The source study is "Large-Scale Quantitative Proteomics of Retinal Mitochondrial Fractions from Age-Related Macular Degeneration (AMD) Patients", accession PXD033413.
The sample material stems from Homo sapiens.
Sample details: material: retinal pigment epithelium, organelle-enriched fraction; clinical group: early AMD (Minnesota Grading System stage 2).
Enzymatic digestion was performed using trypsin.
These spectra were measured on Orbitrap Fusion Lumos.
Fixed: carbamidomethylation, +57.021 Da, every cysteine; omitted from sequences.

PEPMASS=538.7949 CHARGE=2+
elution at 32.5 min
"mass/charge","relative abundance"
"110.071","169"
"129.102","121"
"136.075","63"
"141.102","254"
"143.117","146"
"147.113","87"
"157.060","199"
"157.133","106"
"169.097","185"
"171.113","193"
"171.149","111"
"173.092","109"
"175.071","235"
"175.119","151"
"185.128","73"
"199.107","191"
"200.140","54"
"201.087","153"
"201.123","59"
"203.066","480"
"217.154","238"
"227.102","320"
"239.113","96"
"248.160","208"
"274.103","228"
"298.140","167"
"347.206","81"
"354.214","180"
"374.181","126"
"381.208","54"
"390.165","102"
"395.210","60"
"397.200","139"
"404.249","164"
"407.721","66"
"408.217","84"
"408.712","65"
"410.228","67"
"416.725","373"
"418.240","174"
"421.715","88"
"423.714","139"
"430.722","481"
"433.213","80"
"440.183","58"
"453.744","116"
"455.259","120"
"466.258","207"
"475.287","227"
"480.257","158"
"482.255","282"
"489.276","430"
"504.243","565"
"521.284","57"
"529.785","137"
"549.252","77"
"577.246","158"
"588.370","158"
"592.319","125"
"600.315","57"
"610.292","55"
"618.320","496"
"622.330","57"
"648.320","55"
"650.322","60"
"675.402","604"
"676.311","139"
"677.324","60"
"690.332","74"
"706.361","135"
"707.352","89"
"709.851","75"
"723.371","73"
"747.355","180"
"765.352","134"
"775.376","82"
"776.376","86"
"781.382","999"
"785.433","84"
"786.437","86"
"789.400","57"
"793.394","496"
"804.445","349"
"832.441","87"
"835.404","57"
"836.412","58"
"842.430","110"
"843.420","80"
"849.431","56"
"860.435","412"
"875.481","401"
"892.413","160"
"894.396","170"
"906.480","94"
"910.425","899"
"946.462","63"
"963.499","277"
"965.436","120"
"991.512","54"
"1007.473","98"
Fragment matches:
110.071	imm H
143.117	a2
171.113	b2
217.154	y2
354.214	y3
397.200	y7(2+)
421.715	b8-H2O(2+)
430.722	b8(2+)
453.744	y8(2+)
455.259	y4
480.257	b9(2+)
482.255	y9(2+)
529.785	p-H2O(2+)
592.319	y5
622.330	b6
706.361	y6
723.371	b7
775.376	y7-H2O
776.376	y7-NH3
793.394	y7
832.441	a8
842.430	b8-H2O
860.435	b8
906.480	y8
946.462	y9-NH3
963.499	y9
Possible peptides:
  LGISNHTHVV (0.99)
Molecular formula: C47H77N15O14 | Calculated mass: 1075.5774 Da | Mass error: -2.0 ppm | Share of listed intensity explained: 26% | Cleavages seen: 9 of 9 | Organism: Homo sapiens | Order not fixed by the main ion series: none